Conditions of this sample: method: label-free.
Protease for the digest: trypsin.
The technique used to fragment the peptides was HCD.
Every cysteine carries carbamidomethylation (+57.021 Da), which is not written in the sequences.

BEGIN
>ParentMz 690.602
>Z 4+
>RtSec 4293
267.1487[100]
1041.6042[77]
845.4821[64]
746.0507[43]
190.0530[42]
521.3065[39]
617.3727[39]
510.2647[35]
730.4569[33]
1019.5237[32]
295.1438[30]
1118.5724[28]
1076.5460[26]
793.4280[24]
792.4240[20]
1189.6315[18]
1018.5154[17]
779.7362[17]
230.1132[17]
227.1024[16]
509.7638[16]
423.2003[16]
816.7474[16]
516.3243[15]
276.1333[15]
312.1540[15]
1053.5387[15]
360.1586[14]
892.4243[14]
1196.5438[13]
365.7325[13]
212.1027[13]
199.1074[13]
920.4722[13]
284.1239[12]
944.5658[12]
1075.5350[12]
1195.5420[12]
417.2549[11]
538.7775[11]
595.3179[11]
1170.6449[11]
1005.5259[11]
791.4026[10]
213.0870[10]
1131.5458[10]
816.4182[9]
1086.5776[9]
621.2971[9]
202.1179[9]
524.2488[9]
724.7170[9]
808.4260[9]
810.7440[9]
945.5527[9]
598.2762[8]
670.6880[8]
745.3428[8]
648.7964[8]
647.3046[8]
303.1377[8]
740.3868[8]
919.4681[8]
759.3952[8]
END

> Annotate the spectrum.
417.2549  y3
516.3243  y4
617.3727  y5
730.4569  y6
365.7325  y6^2+
845.4821  y7
1041.6042  y9
521.3065  y9^2+
1170.6449  y10
808.4260  y14^2+
920.4722  y16^2+
1005.5259  y18^2+
670.6880  y18^3+
1118.5724  y20^2+
746.0507  y20^3+
779.7362  y21^3+
295.1438  b2
423.2003  b3
524.2488  b4
621.2971  b5
1086.5776  y20-CH4SO^2+
267.1487  a2
199.1074  int TP
202.1179  int QT-CO
212.1027  int QT-H2O
227.1024  int PE
230.1132  int QT
276.1333  int FQ
284.1239  int PEG
312.1540  int PVD

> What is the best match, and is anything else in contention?
FFQTPEGLSHGIQM[Oxidation]EPVDLTVNKR (confidence 99%)

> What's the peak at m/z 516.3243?
The peak at m/z 516.3243 is the ion y4, which here means the last 4 residues (VNKR), charge 1+.

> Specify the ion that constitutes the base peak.
The m/z 267.1487 peak is a2, meaning the first 2 residues (FF), charge 1+, minus CO.

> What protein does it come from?
Krueppel-like factor 3 (KLF3, P57682), residues 46 to 69.